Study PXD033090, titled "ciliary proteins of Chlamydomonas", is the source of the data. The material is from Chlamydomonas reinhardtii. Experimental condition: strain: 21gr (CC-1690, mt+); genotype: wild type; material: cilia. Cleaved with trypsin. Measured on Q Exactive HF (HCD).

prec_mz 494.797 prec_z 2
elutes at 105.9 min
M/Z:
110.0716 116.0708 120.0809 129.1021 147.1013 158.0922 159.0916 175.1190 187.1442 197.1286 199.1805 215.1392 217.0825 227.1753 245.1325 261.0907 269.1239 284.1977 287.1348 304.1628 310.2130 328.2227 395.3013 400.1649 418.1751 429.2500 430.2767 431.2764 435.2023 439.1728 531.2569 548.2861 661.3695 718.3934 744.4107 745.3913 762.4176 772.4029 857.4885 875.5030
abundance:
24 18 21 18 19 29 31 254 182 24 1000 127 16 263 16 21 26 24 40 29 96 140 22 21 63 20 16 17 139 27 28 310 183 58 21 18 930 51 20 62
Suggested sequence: LITLLMER
Confidence: 99%
Competing matches: -
Elemental formula: C44H81N11O12S | Theoretical neutral mass: 987.5787 Da | Share of listed intensity explained: 91% | Source protein: Uncharacterized protein (CHLRE_01g025400v5, A0A2K3E6E5) | Residues: 1506-1513 | Neutral mass: 987.579 Da | Order not shown by the fragments: none
Fragment matches: a2 = 199.1805; y6 = 762.4176; y4 = 548.2861; b2 = 227.1753; y1 = 175.1190; y5 = 661.3695; internal IT-CO = 187.1442; b3 = 328.2227; y3 = 435.2023; internal IT = 215.1392; b3-H2O = 310.2130; y3-NH3 = 418.1751; y7 = 875.5030; y2-NH3 = 287.1348; y1-NH3 = 158.0922; y2 = 304.1628; y4-NH3 = 531.2569; internal IT-H2O = 197.1286; internal ME = 261.0907; y6-H2O = 744.4107; y7-H2O^2 = 429.2500; y7-H2O = 857.4885; y6-NH3 = 745.3913; internal LM = 245.1325